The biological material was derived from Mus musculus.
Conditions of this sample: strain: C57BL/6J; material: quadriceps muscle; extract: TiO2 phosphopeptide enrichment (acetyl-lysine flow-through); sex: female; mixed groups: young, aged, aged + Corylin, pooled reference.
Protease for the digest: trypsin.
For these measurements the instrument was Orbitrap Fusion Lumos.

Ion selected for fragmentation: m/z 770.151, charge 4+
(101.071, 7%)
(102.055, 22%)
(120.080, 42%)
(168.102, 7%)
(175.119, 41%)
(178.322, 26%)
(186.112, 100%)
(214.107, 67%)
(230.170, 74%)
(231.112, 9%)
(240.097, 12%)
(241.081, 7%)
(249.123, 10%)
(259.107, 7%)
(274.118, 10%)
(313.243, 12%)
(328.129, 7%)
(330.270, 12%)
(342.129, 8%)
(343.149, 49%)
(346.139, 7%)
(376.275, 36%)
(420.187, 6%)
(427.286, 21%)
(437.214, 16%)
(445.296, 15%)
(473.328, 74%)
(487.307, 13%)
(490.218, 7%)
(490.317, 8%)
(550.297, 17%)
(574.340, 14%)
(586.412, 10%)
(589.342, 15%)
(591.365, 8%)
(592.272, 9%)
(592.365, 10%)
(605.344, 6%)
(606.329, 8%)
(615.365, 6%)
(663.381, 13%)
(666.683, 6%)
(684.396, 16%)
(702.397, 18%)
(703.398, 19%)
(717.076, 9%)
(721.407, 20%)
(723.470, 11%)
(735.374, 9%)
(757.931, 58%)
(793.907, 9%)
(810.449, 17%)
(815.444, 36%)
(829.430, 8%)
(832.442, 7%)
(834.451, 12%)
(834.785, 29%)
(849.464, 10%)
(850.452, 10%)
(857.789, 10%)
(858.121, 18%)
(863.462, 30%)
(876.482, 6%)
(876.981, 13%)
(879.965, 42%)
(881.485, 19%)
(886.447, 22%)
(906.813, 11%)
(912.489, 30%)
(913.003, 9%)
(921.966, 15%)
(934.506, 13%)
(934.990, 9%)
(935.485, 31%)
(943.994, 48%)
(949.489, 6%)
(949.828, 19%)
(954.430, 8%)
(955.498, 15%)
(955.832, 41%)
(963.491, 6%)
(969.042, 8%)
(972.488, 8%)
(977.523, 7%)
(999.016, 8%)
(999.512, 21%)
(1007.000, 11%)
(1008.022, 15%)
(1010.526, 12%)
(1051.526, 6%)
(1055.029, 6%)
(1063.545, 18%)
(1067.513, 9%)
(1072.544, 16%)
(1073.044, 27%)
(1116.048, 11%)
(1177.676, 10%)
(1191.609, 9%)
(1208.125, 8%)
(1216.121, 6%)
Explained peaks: 101.071 immonium Q; 102.055 immonium E; 120.080 immonium F; 175.119 y1; 230.170 tag ion; 420.187 y3-NH3; 437.214 y3; 550.297 y4; 591.365 a3; 663.381 y5; 684.396 y9^2; 757.931 y10^2; 810.449 y6; 815.444 y11^2; 879.965 y12^2; 881.485 y7; 934.506 b5; 934.990 y13-H2O^2; 935.485 y13-NH3^2; 943.994 y13^2; 999.016 y14-H2O^2; 999.512 y14-NH3^2; 1008.022 y14^2; 1010.526 y8; 1063.545 b6; 1072.544 y15^2; 1073.044 y15^2 iso1; 1191.609 b7
Best match: (+229.16)-IEFSK(+100.02)EQQEDFK(+229.16)EAFLLFDR (probable)
Modified residues: a TMT 6/10/11-plex tag on the N-terminus, succinylation on K5 and a TMT 6/10/11-plex tag on K12; Elemental formula: C136[13C]8H215N29[15N]2O43; Bonds covered: 14 of 19; Protein match: Myosin light chain 1/3, skeletal muscle isoform (Myl1, P05977); Neutral mass: 3076.575 Da; Order not shown by the fragments: I1-K5, F18-D19